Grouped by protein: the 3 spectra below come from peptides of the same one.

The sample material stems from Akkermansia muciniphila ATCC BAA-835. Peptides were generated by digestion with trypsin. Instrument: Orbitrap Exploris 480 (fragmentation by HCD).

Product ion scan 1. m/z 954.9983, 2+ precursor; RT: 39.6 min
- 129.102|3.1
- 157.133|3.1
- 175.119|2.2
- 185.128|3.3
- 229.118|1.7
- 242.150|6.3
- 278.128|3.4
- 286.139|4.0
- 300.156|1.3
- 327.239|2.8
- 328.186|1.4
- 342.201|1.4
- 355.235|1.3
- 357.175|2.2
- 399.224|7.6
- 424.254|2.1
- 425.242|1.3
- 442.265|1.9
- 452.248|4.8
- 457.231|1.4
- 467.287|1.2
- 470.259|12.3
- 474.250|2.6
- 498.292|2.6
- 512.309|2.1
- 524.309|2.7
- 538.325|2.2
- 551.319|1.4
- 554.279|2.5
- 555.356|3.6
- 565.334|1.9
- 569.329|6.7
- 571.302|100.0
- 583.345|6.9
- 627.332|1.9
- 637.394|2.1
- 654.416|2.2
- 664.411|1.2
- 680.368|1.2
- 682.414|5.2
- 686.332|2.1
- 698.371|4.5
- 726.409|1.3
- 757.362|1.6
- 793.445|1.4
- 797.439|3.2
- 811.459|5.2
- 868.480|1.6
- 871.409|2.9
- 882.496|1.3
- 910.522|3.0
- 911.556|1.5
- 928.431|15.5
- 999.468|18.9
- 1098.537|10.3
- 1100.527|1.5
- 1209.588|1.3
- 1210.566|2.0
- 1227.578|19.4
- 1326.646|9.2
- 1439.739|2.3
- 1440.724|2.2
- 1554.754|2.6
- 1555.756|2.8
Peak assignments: 175.12 -> y(1), 278.13 -> y(2), 474.25 -> y(4), 571.30 -> y(5), 686.33 -> y(6), 757.36 -> y(7), 871.41 -> y(8), 928.43 -> y(9), 999.47 -> y(10), 1098.54 -> y(11), 1227.58 -> y(12), 1326.65 -> y(13), 1439.74 -> y(14), 1554.75 -> y(15), 185.13 -> b(2), 242.15 -> b(3), 355.24 -> b(4), 470.26 -> b(5), 583.35 -> b(6), 682.41 -> b(7), 811.46 -> b(8), 910.52 -> b(9), 554.28 -> y(5)-NH3, 452.25 -> b(5)-H2O, 565.33 -> b(6)-H2O, 793.45 -> b(8)-H2O, 157.13 -> a(2), 327.24 -> a(4), 442.27 -> a(5), 654.42 -> a(7), 229.12 -> internal LD, 286.14 -> internal GLD, 300.16 -> internal EVA, 328.19 -> internal DLV, 342.20 -> internal LDL, 357.18 -> internal EVAG, 399.22 -> internal LGLD, 457.23 -> internal DLVE, 1555.76 -> y(15) M+1
Peptide: ALGLDLVEVAGNADPPVCR, probability 99%

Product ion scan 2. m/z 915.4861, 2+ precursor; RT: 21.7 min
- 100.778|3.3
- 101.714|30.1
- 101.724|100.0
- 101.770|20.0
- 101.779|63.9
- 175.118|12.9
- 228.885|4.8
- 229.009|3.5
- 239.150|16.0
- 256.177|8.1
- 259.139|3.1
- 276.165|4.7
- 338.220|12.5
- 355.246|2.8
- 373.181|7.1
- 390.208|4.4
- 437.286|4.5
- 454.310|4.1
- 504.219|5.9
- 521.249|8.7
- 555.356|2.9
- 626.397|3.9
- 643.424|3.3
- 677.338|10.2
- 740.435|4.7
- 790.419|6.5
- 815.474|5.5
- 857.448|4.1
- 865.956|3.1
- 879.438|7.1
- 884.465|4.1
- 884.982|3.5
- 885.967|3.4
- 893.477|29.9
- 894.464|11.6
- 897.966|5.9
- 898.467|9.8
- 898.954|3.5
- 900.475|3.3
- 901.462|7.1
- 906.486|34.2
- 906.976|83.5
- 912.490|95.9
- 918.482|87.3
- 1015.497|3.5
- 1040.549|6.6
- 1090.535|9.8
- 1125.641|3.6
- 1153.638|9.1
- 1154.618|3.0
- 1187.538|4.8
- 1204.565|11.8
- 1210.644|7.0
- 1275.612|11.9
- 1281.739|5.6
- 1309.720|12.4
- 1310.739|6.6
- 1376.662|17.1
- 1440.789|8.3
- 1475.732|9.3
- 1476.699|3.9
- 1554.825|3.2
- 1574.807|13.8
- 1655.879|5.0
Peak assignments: 175.12 -> y(1), 276.17 -> y(2), 390.21 -> y(3), 521.25 -> y(4), 677.34 -> y(6), 790.42 -> y(7), 918.48 -> y(8), 1090.54 -> y(10), 1204.57 -> y(11), 1275.61 -> y(12), 1376.66 -> y(13), 1475.73 -> y(14), 1574.81 -> y(15), 865.96 -> y(16) 2+, 256.18 -> b(2), 355.25 -> b(3), 454.31 -> b(4), 555.36 -> b(5), 626.40 -> b(6), 740.44 -> b(7), 912.49 -> b(9), 1040.55 -> b(10), 1153.64 -> b(11), 1210.64 -> b(12), 1309.72 -> b(13), 1440.79 -> b(14), 1554.83 -> b(15), 1655.88 -> b(16), 259.14 -> y(2)-NH3, 373.18 -> y(3)-NH3, 504.22 -> y(4)-NH3, 900.48 -> y(8)-H2O, 901.46 -> y(8)-NH3, 1015.50 -> y(9)-H2O, 1187.54 -> y(11)-NH3, 857.45 -> y(16)-NH3 2+, 239.15 -> b(2)-NH3, 338.22 -> b(3)-NH3, 437.29 -> b(4)-NH3, 894.46 -> b(9)-H2O, 1125.64 -> a(11), 906.49 -> precursor-H2O 2+, 906.98 -> precursor-NH3 2+
Peptide: VRVVTANGDQLGVMNTR, probability 99%

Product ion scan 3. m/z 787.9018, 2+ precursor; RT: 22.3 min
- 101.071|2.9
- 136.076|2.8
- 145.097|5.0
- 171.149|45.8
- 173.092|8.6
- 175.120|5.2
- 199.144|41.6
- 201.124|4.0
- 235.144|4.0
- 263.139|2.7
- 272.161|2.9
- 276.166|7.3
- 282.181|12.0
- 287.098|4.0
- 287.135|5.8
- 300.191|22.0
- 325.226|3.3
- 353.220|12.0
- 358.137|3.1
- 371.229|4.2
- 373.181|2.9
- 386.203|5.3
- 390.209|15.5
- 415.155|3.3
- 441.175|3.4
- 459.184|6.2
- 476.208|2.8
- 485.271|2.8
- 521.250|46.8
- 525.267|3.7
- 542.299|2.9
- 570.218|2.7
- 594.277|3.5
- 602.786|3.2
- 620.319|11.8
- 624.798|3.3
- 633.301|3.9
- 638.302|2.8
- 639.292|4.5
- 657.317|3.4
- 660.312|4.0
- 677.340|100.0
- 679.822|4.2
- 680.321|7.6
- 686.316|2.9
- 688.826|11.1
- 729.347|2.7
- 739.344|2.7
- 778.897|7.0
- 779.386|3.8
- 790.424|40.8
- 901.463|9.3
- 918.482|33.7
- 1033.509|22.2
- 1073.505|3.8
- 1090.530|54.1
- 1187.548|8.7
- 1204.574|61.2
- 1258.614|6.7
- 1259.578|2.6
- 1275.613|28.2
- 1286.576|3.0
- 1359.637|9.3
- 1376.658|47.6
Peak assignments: 175.12 -> y(1), 276.17 -> y(2), 390.21 -> y(3), 521.25 -> y(4), 620.32 -> y(5), 677.34 -> y(6), 790.42 -> y(7), 918.48 -> y(8), 1033.51 -> y(9), 1090.53 -> y(10), 1204.57 -> y(11), 602.79 -> y(11) 2+, 1275.61 -> y(12), 1376.66 -> y(13), 688.83 -> y(13) 2+, 199.14 -> b(2), 300.19 -> b(3), 371.23 -> b(4), 485.27 -> b(5), 657.32 -> b(7), 373.18 -> y(3)-NH3, 660.31 -> y(6)-NH3, 901.46 -> y(8)-NH3, 1073.51 -> y(10)-NH3, 1187.55 -> y(11)-NH3, 594.28 -> y(11)-NH3 2+, 1359.64 -> y(13)-NH3, 679.82 -> y(13)-H2O 2+, 680.32 -> y(13)-NH3 2+, 282.18 -> b(3)-H2O, 353.22 -> b(4)-H2O, 525.27 -> b(6)-NH3, 171.15 -> a(2), 778.90 -> precursor-H2O 2+, 779.39 -> precursor-NH3 2+, 145.10 -> internal TA-CO, 173.09 -> internal TA, 201.12 -> internal VT, 272.16 -> internal VTA, 287.10 -> internal NGD, 287.14 -> internal TAN, 358.14 -> internal ANGD, 386.20 -> internal VTAN, 415.16 -> internal NGDQ, 101.07 -> imm Q
Peptide: VVTANGDQLGVMNTR, probability 99%

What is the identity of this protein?
Translation initiation factor IF-3 (infC, B2UMJ5).

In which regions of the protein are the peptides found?
VRVVTANGDQLGVMNTR (32-48), VVTANGDQLGVMNTR (34-48), ALGLDLVEVAGNADPPVCR (56-74).

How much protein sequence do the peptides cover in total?
36 of its 212 residues (17%).